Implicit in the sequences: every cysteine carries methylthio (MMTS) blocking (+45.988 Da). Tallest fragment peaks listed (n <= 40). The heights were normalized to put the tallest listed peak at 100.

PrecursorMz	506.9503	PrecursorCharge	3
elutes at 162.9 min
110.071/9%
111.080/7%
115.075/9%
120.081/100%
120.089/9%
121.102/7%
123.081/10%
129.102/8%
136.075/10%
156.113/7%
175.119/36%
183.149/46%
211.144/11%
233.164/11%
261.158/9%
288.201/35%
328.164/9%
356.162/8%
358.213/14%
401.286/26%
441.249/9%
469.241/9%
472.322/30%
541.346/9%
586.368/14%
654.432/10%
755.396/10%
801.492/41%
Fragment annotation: 120.081 Imm-F | 175.119 y1 | 233.164 internal FL-CO | 261.158 internal FL | 288.201 y2 | 356.162 b3-H2O | 358.213 internal PFL | 401.286 y3 | 469.241 b4-H2O | 472.322 y4 | 586.368 y5 | 755.396 y7-NH3
Putative peptide: EPFLLFDANAILR [90%]
Modified residues: none
Molecular formula: C72H111N17O19
Theoretical neutral mass: 1517.8242 Da
Precursor error: +3.2 ppm
Intensity explained: 59%
Cleavages seen: 5 of 12
From protein: Methionine--tRNA ligase, cytoplasmic (MES1, P00958)
Location: 54-66
Neutral mass: 1517.829 Da
Order not fixed by the main ion series: E1-A8

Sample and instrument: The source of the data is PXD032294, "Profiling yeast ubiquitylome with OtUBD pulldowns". Organism(s): Saccharomyces cerevisiae. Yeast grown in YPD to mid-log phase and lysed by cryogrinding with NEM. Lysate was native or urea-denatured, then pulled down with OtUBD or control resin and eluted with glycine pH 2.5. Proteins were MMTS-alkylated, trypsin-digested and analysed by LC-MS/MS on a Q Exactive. Recorded for this sample: material: whole cell lysate, affinity pulldown eluate; medium: YPD; time: mid-exponential phase. Proteolysis: trypsin. Instrument: Q Exactive.